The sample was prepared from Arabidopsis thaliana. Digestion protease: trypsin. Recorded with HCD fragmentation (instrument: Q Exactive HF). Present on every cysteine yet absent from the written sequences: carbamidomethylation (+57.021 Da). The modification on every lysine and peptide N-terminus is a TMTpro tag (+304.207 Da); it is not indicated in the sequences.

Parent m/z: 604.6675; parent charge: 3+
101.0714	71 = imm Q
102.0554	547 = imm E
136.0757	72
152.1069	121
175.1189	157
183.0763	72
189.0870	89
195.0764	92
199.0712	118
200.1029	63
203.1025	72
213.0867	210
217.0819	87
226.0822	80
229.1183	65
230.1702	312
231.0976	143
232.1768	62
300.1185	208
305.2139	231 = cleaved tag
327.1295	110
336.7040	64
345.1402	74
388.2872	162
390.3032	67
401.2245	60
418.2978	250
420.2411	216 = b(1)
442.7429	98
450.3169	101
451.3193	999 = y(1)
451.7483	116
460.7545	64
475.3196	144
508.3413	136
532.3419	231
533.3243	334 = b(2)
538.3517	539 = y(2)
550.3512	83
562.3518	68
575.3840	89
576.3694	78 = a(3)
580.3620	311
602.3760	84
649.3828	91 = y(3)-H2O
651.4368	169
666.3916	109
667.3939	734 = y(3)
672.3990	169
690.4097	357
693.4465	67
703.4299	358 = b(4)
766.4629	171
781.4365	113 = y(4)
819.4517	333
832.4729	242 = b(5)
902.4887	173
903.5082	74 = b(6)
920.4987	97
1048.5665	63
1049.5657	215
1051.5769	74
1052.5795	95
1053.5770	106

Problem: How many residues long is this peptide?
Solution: Residue count: 11.

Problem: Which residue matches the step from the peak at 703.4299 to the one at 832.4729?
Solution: The gap is 129.0430, which matches glutamate (E), residue mass 129.0426.

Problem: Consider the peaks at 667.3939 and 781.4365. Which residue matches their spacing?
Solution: The residue mass of asparagine (N) is 114.0429, which matches the gap of 114.0426.

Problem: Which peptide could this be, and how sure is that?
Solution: DIAVEAQNESK
Estimated probability: 90%

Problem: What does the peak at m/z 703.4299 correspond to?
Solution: What appears at m/z 703.4299 is b(4), namely the first 4 residues (DIAV), charge 1+.

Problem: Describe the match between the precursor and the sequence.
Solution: From the calculated m/z, 604.6713, an error of -6.3 ppm follows.

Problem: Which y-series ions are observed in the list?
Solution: y1, y2, y3 and y4.